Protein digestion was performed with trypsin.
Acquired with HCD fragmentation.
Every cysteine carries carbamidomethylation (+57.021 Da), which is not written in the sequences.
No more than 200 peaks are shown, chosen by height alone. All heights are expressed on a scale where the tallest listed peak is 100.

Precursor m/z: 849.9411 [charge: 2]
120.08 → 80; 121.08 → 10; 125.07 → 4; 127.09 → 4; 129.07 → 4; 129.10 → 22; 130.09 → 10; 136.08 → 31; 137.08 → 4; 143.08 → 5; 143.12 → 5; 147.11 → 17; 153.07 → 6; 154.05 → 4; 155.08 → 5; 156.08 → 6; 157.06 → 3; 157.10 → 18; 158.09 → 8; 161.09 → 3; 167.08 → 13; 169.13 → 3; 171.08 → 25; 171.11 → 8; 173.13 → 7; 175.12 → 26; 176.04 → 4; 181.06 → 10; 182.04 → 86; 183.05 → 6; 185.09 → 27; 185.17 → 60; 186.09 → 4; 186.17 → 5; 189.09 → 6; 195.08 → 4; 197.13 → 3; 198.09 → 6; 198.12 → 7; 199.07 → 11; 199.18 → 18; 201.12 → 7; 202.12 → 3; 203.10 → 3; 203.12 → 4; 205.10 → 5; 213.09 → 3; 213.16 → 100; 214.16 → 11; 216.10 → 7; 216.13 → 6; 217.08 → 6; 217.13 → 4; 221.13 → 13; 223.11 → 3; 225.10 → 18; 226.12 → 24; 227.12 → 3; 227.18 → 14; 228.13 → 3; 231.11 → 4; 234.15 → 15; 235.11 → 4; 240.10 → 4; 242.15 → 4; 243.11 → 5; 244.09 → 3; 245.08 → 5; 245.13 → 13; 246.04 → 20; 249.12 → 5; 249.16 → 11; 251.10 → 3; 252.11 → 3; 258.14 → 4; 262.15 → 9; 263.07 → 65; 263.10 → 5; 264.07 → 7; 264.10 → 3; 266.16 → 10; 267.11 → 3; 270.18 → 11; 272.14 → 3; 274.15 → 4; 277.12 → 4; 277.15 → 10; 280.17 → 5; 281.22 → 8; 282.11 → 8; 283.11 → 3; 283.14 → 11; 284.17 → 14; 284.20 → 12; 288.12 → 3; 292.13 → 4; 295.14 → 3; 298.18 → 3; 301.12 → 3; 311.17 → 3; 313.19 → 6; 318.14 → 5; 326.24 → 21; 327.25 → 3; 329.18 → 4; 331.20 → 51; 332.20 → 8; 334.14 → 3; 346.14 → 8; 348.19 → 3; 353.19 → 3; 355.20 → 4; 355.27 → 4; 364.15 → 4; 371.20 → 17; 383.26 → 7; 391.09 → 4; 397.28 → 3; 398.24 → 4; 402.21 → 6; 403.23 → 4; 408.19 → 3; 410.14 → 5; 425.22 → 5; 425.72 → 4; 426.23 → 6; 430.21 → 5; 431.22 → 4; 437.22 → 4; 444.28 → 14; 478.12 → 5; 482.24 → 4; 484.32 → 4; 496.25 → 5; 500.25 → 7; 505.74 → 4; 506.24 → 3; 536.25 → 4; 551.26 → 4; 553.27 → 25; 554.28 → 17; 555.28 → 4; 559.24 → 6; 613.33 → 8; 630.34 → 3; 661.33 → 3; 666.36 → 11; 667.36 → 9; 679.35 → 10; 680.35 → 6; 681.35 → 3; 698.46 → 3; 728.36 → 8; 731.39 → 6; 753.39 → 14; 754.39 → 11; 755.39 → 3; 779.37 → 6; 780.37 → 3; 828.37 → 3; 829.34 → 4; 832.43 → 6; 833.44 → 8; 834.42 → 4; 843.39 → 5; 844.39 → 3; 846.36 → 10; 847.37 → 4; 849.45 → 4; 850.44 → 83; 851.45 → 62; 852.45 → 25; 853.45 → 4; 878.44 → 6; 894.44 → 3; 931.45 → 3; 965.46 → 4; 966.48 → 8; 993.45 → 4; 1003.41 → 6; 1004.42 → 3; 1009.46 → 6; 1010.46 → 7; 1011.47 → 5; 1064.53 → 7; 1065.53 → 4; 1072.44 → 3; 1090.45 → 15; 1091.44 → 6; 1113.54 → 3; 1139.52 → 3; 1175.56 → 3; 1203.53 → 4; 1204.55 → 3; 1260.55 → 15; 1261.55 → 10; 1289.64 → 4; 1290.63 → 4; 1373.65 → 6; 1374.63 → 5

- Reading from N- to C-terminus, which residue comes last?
  Lysine, symbol K.

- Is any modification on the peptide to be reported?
  None to report.

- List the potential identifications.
  VLLLGLSCDDLESHK
Est. probability: 0.99

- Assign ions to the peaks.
  213.16 is b2+, 185.17 is a2+, 129.10 is y1-H2O+, 326.24 is b3+, 371.20 is y3+, 147.11 is y1+, 1090.45 is y9+, 1260.55 is y11+, 284.17 is y2+, 284.20 is internal LLG, 214.16 is b2+ isotope, 130.09 is y1-NH3+, 266.16 is y2-H2O+, 1261.55 is y11+ isotope, 613.33 is y5+, 728.36 is y6+, 500.25 is y4+, 1003.41 is y8+, 1373.65 is y12+, 478.12 is internal SCDD, 186.17 is a2+ isotope, 843.39 is y7+, 482.24 is y4-H2O+, 1203.53 is y10+, 391.09 is internal CDD, 258.14 is internal GLS, 844.39 is y7+ isotope, 353.19 is y3-H2O+, 1004.42 is y8+ isotope, 1204.55 is y10+ isotope, 397.28 is internal LLLG, 1072.44 is y9-H2O+, 327.25 is b3+ isotope
Probably co-isolated: DM[Oxidation]FPQGFETADLPSK (2+), giving 234.15 is y2+, 263.07 is b2+, 331.20 is y3+, 410.14 is b3+, 444.28 is y4+, 630.34 is y6+, 1064.53 is y10+, 1289.64 is y12+